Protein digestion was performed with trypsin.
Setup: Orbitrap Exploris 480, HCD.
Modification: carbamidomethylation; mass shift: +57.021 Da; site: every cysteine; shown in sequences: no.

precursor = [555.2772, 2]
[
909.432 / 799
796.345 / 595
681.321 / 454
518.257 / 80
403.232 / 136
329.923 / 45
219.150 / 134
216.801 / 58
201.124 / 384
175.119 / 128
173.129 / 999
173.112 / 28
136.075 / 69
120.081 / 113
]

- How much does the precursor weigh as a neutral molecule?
  With 1.00728 as the proton mass, (m/z − 1.00728) × 2 = 1108.540 Da.

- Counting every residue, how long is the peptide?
  9 residues in total.

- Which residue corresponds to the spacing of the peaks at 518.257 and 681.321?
  The distance between the peaks is 163.064, which fits the residue mass of tyrosine (Y), 163.063.

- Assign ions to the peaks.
  175.119  y1
403.232  y3
518.257  y4
681.321  y5
796.345  y6
909.432  y7
201.124  b2
173.129  a2
136.075  imm(Y)

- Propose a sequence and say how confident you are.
  SLLDYDVER
Conf.: near certain